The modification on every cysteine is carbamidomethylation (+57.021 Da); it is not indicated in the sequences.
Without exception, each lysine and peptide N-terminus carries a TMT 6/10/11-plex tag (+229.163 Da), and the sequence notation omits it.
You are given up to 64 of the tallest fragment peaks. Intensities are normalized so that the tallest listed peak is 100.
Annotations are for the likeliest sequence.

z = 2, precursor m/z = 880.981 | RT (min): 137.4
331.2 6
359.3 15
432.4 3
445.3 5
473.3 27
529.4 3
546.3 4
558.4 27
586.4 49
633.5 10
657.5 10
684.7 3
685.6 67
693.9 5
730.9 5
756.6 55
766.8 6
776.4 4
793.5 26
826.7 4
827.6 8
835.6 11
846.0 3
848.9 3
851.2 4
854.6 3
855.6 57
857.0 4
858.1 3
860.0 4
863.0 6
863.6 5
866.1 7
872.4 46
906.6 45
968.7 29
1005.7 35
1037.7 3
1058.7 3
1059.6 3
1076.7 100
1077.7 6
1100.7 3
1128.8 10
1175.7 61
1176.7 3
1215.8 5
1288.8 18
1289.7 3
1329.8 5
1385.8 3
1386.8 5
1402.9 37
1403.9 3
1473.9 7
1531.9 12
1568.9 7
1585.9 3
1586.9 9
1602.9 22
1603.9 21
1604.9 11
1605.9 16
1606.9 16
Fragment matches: y(4) 432.4 | y(5) 546.3 | y(6) 633.5 | y(7) 793.5 | y(8) 906.6 | y(9) 1005.7 | y(10) 1076.7 | y(11) 1175.7 | y(12) 1288.8 | y(13) 1402.9 | b(1) 359.3 | b(2) 473.3 | b(3) 586.4 | b(4) 685.6 | b(5) 756.6 | b(6) 855.6 | b(7) 968.7 | b(8) 1128.8 | b(9) 1215.8 | b(10) 1329.8 | b(11) 1386.8 | b(12) 1473.9 | b(13) 1586.9 | y(5)-NH3 529.4 | y(7)-NH3 776.4 | y(10)-H2O 1058.7 | y(13)-NH3 1385.8 | b(13)-H2O 1568.9 | a(1) 331.2 | a(2) 445.3 | a(3) 558.4 | a(4) 657.5 | a(6) 827.6 | a(8) 1100.7 | parent-H2O++ 872.4 | y(10) 13C 1077.7 | y(11) 13C 1176.7 | y(12) 13C 1289.7 | y(13) 13C 1403.9
Shortlist:
- ENLVAVLCSNGSIR (prob. 0.99)
Mods: only the fixed ones; Matched intensity: 82%; Cleavages seen: 13 of 13; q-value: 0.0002; Species: Homo sapiens; Observed mass: 1759.947 Da; Order not shown by the fragments: none

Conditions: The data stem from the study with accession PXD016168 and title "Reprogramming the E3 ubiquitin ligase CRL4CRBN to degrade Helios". The sample under study is from Homo sapiens. Conditions of this sample: run type: fraction series; strain: Jurkat; material: cells; health: T-cell acute lymphoblastic leukemia cell line; time: 4 hours; tmt channels: vehicle (DMSO) x3, ALV1 1 µM, ALV2 1 µM; fraction: 18. Digestion of the proteins employed trypsin. Spectra were recorded on Orbitrap Fusion Lumos using CID fragmentation. Fragment masses are of low resolution, good to about 0.5 m/z.